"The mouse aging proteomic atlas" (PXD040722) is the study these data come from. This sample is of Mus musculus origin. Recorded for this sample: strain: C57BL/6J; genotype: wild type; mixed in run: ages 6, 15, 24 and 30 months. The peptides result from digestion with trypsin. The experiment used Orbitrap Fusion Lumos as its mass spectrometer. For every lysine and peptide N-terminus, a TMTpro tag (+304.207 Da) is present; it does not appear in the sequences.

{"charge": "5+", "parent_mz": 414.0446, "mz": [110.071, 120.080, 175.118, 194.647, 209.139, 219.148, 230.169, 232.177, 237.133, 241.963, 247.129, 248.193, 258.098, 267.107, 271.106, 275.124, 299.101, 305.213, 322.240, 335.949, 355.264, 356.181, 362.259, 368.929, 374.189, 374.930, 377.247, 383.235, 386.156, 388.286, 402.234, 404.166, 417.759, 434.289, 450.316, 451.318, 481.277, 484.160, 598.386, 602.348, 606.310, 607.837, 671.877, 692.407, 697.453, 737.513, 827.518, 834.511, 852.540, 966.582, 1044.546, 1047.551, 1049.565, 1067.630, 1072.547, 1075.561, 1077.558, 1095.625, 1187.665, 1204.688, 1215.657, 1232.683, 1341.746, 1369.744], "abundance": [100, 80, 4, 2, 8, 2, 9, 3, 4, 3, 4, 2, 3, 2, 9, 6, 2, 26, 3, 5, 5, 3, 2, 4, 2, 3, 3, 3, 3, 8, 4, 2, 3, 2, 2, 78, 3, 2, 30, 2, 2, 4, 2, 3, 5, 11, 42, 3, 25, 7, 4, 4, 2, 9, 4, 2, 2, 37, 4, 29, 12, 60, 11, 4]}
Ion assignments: y1+ +K (451.318) | y2+ +F (598.386) | y3+ +V (697.453) | y4+ +H (834.511) | y4++ (417.759) | y7++ +NEH (607.837) | b1+ +K (737.513) | b2+ +D (852.540) | b3+ +N (966.582) | b4+ +E (1095.625) | b5+ +H (1232.683) | b6+ +H (1369.744) | y1-NH3+ (434.289) | b5-NH3+ (1215.657) | a4+ (1067.630) | a5+ (1204.688) | a6+ (1341.746) | int HV-CO (209.139) | int HV (237.133) | int HH-CO (247.129) | int EH (267.107) | int HH (275.124) | int HHV (374.189) | int EHH-H2O (386.156) | int EHH (404.166) | immonium H (110.071) | immonium F (120.080) | whole tag (305.213)
Rank 1: KDNEHHVFK
Certainty: very strong, 99%
Modifications: only the fixed ones
Elemental formula: C75[13C]21H151N19[15N]6O24
Theoretical neutral mass: 2065.1890 Da
Error: -1.2 ppm
Backbone bonds with an ion: 8 of 8
Neutral mass: 2065.187 Da